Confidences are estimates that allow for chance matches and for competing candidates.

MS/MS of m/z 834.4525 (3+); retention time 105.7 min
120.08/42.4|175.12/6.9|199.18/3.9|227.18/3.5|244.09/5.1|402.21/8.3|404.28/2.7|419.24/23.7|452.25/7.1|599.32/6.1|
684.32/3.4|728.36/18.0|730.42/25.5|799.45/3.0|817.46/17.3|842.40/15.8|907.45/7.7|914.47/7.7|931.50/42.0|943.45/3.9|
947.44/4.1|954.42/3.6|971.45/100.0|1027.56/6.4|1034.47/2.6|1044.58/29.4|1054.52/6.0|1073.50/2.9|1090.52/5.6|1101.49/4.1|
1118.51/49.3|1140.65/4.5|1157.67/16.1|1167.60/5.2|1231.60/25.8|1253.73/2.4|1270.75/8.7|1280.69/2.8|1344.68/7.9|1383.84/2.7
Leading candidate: (+304.21)-M(+15.99)FENEFLLLLNSPTIPFR [confident, 99%]
Mods: a TMTpro tag on the N-terminus and oxidation on M1; Molecular formula: C111[13C]7H182N24[15N]2O31S; Calculated monoisotopic mass: 2500.3361 Da; Mass error: -0.2 ppm; Explained intensity: 97%; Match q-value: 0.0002; Organism: Rattus norvegicus; Precursor neutral mass: 2500.336 Da
Fragment assignments: {"971.45": "b5+", "1118.51": "b6+", "120.08": "imm. F", "931.50": "y8+", "1044.58": "y9+", "1231.60": "b7+", "730.42": "y6+", "419.24": "y3+", "728.36": "b3+", "817.46": "y7+", "1157.67": "y10+", "842.40": "b4+", "1270.75": "y11+", "402.21": "y3-NH3+", "1344.68": "b8+", "914.47": "y8-NH3+", "907.45": "b5-CH4SO+", "452.25": "b1+", "175.12": "y1+", "1027.56": "y9-NH3+", "599.32": "b2+", "1054.52": "b6-CH4SO+", "1090.52": "a6+", "1167.60": "b7-CH4SO+", "244.09": "int(EN)", "1140.65": "y10-NH3+", "1101.49": "b6-NH3+", "943.45": "a5+", "199.18": "int(LL-CO)", "954.42": "b5-NH3+", "227.18": "int(LL)", "799.45": "y7-H2O+", "1280.69": "b8-CH4SO+", "1383.84": "y12+", "1253.73": "y11-NH3+"}

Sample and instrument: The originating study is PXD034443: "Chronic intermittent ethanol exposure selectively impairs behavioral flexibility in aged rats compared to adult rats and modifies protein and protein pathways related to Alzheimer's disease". The material is from Rattus norvegicus. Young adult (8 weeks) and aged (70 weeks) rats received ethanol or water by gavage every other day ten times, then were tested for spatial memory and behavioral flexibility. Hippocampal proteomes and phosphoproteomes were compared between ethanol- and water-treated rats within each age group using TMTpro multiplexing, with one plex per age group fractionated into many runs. Conditions of this sample: material: hippocampus; time: aged (70 weeks old at start); tmt mix: ethanol gavage and water gavage rats; fraction: 14. The enzyme used for digestion was trypsin. The peptides were measured on Q Exactive HF.